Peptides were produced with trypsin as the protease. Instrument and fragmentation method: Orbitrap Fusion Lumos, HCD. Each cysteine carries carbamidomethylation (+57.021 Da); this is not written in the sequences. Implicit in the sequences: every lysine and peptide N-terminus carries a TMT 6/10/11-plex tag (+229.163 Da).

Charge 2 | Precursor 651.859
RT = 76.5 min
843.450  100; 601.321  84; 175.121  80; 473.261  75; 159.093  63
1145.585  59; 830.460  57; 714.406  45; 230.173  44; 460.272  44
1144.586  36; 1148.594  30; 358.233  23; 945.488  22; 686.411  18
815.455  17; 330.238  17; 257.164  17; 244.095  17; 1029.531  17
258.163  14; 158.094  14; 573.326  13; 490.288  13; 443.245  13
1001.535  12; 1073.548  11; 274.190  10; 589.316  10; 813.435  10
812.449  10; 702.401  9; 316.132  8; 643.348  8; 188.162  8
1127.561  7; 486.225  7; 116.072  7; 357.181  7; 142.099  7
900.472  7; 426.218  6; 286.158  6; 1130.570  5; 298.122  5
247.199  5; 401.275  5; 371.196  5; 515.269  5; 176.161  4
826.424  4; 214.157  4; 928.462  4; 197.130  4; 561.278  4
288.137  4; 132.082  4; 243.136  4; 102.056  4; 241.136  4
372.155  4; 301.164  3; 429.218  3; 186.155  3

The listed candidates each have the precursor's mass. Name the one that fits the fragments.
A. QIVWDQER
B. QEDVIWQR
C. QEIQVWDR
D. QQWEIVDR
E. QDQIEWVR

Candidate E, QDQIEWVR. Match counts for b and y ions: 3 for A, 3 for B, 3 for C, 3 for D and 13 for E.

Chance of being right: 99%
Interpreted peaks:
175.121	y1 +R
274.190	y2 +V
460.272	y3 +W
589.316	y4 +E
702.401	y5 +I
830.460	y6 +Q
945.488	y7 +D
358.233	b1 +Q
473.261	b2 +D
601.321	b3 +Q
714.406	b4 +I
843.450	b5 +E
1029.531	b6 +W
158.094	y1-NH3
257.164	y2-NH3
443.245	y3-NH3
286.158	y4-H2O 2+
812.449	y6-H2O
813.435	y6-NH3
928.462	y7-NH3
826.424	b5-NH3
330.238	a1
573.326	a3
686.411	a4
815.455	a5
1001.535	a6
643.348	precursor-NH3 2+
243.136	int. IE
244.095	int. DQ
288.137	int. EW-CO
298.122	int. EW-H2O
316.132	int. EW
357.181	int. DQI
371.196	int. QIE
429.218	int. IEW
486.225	int. DQIE
102.056	imm(E)
159.093	imm(W)
230.173	cleaved tag